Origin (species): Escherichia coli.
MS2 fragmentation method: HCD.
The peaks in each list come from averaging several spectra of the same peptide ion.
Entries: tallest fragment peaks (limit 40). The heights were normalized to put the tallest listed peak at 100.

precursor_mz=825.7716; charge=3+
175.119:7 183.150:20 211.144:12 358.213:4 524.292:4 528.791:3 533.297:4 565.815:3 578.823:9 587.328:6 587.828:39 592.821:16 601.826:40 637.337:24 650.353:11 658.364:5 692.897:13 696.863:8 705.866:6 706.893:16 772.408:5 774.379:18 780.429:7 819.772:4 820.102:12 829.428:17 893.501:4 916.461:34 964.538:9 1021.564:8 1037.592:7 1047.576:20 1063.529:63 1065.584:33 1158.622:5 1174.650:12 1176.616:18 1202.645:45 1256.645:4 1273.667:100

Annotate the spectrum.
{"y12": 1273.67, "y10": 1063.53, "b11": 1202.65, "b11 2+": 601.83, "y9": 916.46, "b10": 1065.58, "y12 2+": 637.34, "int PI-CO": 183.15, "b10-H2O": 1047.58, "y11": 1176.62, "y8": 829.43, "b13 2+": 706.89, "b11-H2O 2+": 592.82, "int PI": 211.14, "precursor-NH3 3+": 820.10, "a11": 1174.65, "b12 2+": 650.35, "b9": 964.54, "y13-H2O 2+": 696.86, "a10": 1037.59, "b14 2+": 780.43, "y1": 175.12, "y13 2+": 705.87, "y5": 587.33, "y7": 772.41, "y6": 658.36, "precursor-H2O 3+": 819.77, "b10 2+": 533.30, "b10-H2O 2+": 524.29, "y12-NH3": 1256.65, "int PIF": 358.21, "b8": 893.50}

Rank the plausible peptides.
{"GAKRVFAYATHPIFSGNAANNLR": "99%"}

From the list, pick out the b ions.
b8, b9, b10, b11, b12, b13 and b14.

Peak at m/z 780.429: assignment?
The peak at m/z 780.429 is b14 2+: the first 14 residues (GAKRVFAYATHPIF), charge 2+.

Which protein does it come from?
Ribose-phosphate pyrophosphokinase (prs, P0A717), residues 240 to 262.

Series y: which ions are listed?
y1, y5, y6, y7, y8, y9, y10, y11, y12 and y13.